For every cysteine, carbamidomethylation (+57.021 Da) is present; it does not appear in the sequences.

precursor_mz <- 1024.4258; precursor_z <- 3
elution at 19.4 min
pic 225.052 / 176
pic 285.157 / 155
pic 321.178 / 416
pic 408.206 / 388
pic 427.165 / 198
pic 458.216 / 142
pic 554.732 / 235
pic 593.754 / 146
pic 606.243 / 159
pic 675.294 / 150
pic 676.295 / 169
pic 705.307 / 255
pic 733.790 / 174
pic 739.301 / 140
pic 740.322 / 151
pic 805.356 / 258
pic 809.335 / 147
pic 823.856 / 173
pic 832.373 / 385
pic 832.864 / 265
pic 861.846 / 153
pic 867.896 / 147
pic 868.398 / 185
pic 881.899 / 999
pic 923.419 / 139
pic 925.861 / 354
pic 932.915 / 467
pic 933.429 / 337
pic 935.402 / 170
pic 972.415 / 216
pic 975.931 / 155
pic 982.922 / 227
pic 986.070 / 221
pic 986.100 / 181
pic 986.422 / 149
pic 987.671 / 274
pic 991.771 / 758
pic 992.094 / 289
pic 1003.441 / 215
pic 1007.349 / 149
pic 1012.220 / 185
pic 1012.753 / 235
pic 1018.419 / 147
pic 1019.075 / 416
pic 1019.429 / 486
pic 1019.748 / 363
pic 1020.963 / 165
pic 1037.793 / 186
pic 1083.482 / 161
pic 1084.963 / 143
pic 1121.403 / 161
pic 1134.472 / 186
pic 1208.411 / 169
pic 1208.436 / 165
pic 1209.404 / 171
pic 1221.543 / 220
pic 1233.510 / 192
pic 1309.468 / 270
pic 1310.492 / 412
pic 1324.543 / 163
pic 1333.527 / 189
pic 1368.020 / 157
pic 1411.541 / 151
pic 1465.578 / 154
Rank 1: SKENM[Oxidation]AQESSIQEQGVTSNTS[Phospho]DSESSSK
Chance of being right: 70%
Close rivals: SKENM[Oxidation]AQESSIQEQGVTSNTSDS[Phospho]ESSSK (confidence 15%); SKENM[Oxidation]AQESSIQEQGVTSNT[Phospho]SDSESSSK (confidence 10%)
Neutral mass: 3070.256 Da
What each peak is for the leading candidate: 285.157 is int QGV, 321.178 is y3, 408.206 is y4, 554.732 is b10^2, 606.243 is b5, 675.294 is b12^2, 739.301 is y7, 805.356 is b7, 823.856 is b15-17^2, 832.373 is b15^2, 861.846 is y16^2, 881.899 is b16^2, 923.419 is b17-18^2, 925.861 is y17^2, 933.429 is y18-98^2, 975.931 is b18^2, 991.771 is parent-98^3, 1007.349 is y9, 1018.419 is parent-18^3, 1083.482 is b20^2, 1084.963 is y21-98^2, 1121.403 is y10, 1208.436 is y11, 1221.543 is b11, 1233.510 is y23^2, 1309.468 is y12, 1465.578 is y14

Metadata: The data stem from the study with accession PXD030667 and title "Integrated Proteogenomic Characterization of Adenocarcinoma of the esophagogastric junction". This one is from Homo sapiens. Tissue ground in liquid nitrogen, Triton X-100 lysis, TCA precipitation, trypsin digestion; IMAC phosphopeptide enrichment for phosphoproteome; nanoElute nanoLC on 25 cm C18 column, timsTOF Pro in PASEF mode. Digestion protease: trypsin.